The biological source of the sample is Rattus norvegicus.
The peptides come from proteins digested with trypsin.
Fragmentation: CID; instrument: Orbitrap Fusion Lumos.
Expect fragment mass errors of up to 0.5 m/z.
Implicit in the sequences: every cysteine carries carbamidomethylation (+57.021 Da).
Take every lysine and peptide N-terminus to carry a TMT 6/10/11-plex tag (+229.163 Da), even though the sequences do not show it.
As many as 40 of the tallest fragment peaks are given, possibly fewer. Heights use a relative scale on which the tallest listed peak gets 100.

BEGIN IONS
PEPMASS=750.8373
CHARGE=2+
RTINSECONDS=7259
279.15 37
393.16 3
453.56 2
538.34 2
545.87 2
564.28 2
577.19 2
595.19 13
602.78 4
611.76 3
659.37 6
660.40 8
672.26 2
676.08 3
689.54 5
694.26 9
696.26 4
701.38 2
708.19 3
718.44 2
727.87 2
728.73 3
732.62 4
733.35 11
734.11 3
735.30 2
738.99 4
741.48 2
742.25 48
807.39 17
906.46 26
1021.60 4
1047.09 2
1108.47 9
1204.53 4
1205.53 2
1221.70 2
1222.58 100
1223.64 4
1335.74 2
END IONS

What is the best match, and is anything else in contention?
M[Oxidation]SDEVVDSNPY (99%)

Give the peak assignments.
279.15 is y2; 393.16 is y3; 595.19 is y5; 694.26 is y6; 708.19 is b4; 807.39 is b5; 906.46 is b6; 1021.60 is b7; 1108.47 is b8; 1222.58 is b9; 577.19 is y5-H2O; 1204.53 is b9-H2O; 742.25 is p-H2O²⁺; 1223.64 is b9 M+1

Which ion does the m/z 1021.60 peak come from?
The signal at m/z 1021.60 is annotated b7: the first 7 residues (MSDEVVD), charge 1+.